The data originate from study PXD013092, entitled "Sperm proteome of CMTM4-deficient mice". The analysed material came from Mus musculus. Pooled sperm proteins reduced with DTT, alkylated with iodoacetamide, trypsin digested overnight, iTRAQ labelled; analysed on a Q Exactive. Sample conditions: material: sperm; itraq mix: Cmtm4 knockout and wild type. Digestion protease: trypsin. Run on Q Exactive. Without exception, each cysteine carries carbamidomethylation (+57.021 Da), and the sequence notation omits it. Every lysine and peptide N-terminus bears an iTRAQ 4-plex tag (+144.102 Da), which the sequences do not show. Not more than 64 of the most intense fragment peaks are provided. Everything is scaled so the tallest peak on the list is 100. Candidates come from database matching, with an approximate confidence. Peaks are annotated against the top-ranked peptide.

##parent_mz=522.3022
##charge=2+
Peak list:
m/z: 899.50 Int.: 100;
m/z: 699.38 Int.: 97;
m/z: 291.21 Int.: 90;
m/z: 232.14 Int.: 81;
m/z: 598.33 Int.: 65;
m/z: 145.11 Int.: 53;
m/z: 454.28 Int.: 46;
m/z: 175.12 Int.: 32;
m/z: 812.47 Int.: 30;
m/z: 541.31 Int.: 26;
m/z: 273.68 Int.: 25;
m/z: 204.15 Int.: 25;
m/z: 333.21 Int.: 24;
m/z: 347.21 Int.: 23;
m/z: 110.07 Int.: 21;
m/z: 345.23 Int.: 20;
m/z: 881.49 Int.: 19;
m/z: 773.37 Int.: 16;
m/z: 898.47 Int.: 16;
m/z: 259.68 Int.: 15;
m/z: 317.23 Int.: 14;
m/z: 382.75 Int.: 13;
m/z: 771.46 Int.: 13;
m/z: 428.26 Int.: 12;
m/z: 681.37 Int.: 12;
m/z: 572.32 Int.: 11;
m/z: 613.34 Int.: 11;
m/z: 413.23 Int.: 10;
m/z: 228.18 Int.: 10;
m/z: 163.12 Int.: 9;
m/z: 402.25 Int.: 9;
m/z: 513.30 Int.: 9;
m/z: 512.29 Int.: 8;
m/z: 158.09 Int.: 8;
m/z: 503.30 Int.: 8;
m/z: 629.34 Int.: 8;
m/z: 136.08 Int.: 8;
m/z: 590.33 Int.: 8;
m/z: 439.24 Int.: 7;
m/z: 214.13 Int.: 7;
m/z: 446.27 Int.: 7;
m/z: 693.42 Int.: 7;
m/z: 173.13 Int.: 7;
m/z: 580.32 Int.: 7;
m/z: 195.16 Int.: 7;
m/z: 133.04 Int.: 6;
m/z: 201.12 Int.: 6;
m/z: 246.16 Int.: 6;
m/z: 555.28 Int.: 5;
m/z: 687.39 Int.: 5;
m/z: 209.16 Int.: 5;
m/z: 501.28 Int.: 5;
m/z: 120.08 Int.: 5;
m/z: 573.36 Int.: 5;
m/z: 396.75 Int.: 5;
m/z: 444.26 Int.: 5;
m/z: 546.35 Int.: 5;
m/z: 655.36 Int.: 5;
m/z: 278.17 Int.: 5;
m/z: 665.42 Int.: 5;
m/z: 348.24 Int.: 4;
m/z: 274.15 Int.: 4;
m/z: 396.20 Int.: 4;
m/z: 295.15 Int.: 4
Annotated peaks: y1 = 291.21, y2 = 454.28, y3 = 541.31, y4 = 598.33, y5 = 699.38, y6 = 812.47, b1 = 232.14, b2 = 345.23, b3 = 446.27, b4 = 503.30, b5 = 590.33, y4-H2O = 580.32, y5-H2O = 681.37, b3-H2O = 428.26, b5-H2O = 572.32, a1 = 204.15, a2 = 317.23, prec-H2O(2+) = 513.30, imm Y = 136.08, whole tag = 145.11
Top candidate: SITGSYK - confident, 99%
Modifications: only the fixed ones | Elemental formula: C41[13C]6H78N10[15N]2O14 | Precursor mass error: -0.4 ppm | Backbone bonds with an ion: 6 of 6 | From protein: Lysine--tRNA ligase (Kars1, Q99MN1) | Species: Mus musculus | Order taken from the database: none